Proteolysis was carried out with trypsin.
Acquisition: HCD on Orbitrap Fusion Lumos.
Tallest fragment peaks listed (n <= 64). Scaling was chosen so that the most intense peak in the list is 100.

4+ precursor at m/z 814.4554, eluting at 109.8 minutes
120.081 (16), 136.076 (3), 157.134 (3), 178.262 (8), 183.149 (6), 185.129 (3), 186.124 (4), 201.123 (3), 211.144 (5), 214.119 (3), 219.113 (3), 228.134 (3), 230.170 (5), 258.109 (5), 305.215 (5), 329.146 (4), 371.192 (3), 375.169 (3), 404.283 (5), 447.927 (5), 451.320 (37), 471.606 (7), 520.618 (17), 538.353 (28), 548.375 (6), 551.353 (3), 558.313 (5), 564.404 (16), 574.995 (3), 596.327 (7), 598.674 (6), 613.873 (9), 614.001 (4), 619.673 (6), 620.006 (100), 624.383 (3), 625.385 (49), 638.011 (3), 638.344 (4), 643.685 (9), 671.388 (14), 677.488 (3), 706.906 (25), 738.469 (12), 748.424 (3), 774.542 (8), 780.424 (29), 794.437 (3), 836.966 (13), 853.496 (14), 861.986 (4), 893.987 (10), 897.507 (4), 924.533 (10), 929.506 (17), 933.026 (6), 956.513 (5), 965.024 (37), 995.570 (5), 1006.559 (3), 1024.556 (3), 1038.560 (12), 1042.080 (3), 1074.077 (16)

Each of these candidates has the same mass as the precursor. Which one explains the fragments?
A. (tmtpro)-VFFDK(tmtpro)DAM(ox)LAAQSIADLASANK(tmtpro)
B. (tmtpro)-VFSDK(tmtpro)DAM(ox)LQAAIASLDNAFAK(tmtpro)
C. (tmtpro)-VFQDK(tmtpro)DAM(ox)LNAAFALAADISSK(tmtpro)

Choice C, (tmtpro)-VFQDK(tmtpro)DAM(ox)LNAAFALAADISSK(tmtpro). Match counts for b and y ions: 3 for A, 4 for B and 20 for C.

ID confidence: very high
Ion assignments:
- 120.081: imm(F)
- 157.134: int. AL-CO
- 185.129: int. AL
- 201.123: int. IS
- 219.113: int. AF
- 228.134: int. LN
- 258.109: int. AAD
- 305.215: whole tag
- 371.192: int. LAAD
- 375.169: int. M(ox)LN
- 404.283: b1
- 451.320: y1
- 538.353: y2
- 551.353: b2
- 613.873: b5++
- 625.385: y3
- 671.388: b6++
- 706.906: b7++
- 738.469: y4
- 780.424: b8++
- 794.437: b4
- 836.966: b9++
- 853.496: y5
- 893.987: b10++
- 924.533: y6
- 929.506: b11++
- 956.513: b12-NH3++
- 965.024: b12++
- 995.570: y7
- 1038.560: b13++
- 1074.077: b14++